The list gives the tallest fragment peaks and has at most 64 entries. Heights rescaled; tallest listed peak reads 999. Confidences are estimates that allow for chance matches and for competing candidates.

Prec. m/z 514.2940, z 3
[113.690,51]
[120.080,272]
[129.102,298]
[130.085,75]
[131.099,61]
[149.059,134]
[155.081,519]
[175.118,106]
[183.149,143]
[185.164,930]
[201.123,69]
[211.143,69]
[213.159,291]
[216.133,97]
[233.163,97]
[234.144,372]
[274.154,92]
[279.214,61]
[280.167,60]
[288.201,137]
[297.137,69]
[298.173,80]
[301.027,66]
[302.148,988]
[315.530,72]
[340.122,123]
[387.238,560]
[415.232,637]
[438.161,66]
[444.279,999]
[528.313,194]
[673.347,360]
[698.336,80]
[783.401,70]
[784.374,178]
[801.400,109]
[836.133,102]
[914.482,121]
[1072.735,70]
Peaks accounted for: 234.144 -> y2 +SK, 444.279 -> y4 +PL, 673.347 -> y7 +GGD, 801.400 -> y8 +Q, 914.482 -> y9 +I, 213.159 -> b2 +IV, 129.102 -> y1-H2O, 130.085 -> y1-NH3, 216.133 -> y2-H2O, 783.401 -> y8-H2O, 784.374 -> y8-NH3, 185.164 -> a2, 155.081 -> internal PG, 183.149 -> internal PL-CO, 201.123 -> internal LS, 211.143 -> internal PL, 298.173 -> internal PLS, 302.148 -> internal PGF, 415.232 -> internal PGFI, 528.313 -> internal PGFII, 120.080 -> immonium F
First choice: IVPGFIIQGGDPLSK
Assignment confidence: probable
Other contenders: nothing close
Precursor mass error: -3.8 ppm | Explained intensity: 77% | Taxon: Nitrospira moscoviensis | Neutral mass: 1539.860 Da | Order not fixed by the main ion series: I1-V2, P3-I6, G9-D11, P12-L13, S14-K15

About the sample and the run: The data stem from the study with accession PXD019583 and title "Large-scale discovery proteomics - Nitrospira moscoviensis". Species of origin: Nitrospira moscoviensis. The sample: run type: fraction series; strain: M-1; genome: NZ_CP011801.1; material: cells; medium: NOB mineral salts medium with nitrite; setting: membrane bioreactor, steady state; extract: soluble protein fraction, high pH reversed-phase fractionated; fraction: high pH fraction 7. Proteolytic enzyme: trypsin. Measured on Q Exactive.